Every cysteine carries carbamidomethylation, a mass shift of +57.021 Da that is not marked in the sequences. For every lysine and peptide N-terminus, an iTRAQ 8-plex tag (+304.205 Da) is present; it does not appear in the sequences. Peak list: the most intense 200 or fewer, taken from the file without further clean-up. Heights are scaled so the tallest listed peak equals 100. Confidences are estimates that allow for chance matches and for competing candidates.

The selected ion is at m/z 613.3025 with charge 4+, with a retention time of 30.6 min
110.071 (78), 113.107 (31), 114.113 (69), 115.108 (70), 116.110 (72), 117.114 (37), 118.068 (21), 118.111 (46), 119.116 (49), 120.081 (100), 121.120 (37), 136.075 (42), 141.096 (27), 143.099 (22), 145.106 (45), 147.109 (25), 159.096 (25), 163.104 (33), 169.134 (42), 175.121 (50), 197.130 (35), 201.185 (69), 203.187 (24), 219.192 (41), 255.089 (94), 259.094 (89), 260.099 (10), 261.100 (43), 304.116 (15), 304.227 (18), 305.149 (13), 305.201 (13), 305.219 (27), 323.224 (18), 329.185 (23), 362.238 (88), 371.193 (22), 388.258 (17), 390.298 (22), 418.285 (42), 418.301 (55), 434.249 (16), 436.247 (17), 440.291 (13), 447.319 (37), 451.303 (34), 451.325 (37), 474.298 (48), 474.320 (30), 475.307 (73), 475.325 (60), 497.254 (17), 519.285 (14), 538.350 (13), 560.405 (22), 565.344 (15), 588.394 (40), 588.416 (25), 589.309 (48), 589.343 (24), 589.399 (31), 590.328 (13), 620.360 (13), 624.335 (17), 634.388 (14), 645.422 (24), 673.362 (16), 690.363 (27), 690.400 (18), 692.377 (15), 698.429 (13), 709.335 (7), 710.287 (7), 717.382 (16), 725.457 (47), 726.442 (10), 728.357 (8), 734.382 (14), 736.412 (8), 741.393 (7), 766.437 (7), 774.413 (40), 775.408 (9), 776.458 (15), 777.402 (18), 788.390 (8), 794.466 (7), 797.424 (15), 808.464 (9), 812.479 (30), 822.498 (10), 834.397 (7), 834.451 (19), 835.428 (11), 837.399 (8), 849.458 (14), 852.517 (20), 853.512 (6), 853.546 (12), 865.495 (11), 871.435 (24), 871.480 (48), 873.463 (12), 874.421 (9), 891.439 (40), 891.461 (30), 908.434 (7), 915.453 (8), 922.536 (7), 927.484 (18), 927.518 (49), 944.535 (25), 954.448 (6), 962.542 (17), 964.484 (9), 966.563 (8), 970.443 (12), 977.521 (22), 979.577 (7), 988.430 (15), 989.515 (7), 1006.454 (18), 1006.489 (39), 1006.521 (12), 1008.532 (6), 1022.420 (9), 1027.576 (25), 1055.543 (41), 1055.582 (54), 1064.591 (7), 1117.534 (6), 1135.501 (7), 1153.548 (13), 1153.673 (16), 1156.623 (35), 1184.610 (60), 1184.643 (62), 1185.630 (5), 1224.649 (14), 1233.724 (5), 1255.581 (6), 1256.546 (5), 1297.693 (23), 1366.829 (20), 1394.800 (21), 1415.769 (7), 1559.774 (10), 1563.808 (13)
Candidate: GLLHSDQELFN[Deamidated]GGSTDSLVR
ID confidence: 98%
Modifications: deamidation on N11
Calculated mass: 2449.2392 Da
Precursor error: -23.8 ppm
Intensity explained: 39%
Bonds covered: 17 of 19
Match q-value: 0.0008
Measured neutral mass: 2449.181 Da
Fragment ions:
b1: 362.238
H immonium: 110.071
reporter ion: 116.110
reporter ion: 115.108
reporter ion: 114.113
b2: 475.325
b8: 1184.610
b7: 1055.582
y1: 175.121
reporter ion: 119.116
b6: 927.518
y4: 474.298
b4: 725.457
reporter ion: 118.111
b3: 588.394
y10: 1006.489
reporter ion: 117.114
a2: 447.319
reporter ion: 121.120
a8: 1156.623
reporter ion: 113.107
y9: 891.461
b5: 812.479
y6: 690.363
a7: 1027.576
y5: 589.343
b9: 1297.693
internal-QEL: 371.193
a3: 560.405
y8: 834.451
y7: 777.402
y6-NH3: 673.362
y10-H2O: 988.430
internal-STD: 304.116
b7-H2O++: 519.285
y11: 1153.548
y9-H2O: 873.463
b11: 1559.774
y9-NH3: 874.421
b13++: 837.399
y11-H2O: 1135.501
b5-H2O: 794.466
b8 isotope: 1185.630

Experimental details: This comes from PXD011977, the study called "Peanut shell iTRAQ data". Taxonomy: Arachis hypogaea. The sample: run type: fraction series; material: shell; extract: high-pH reversed-phase peptide fraction; itraq channels: mixed treatment conditions. The protein sample was treated with trypsin for digestion. Data were collected on TripleTOF 5600.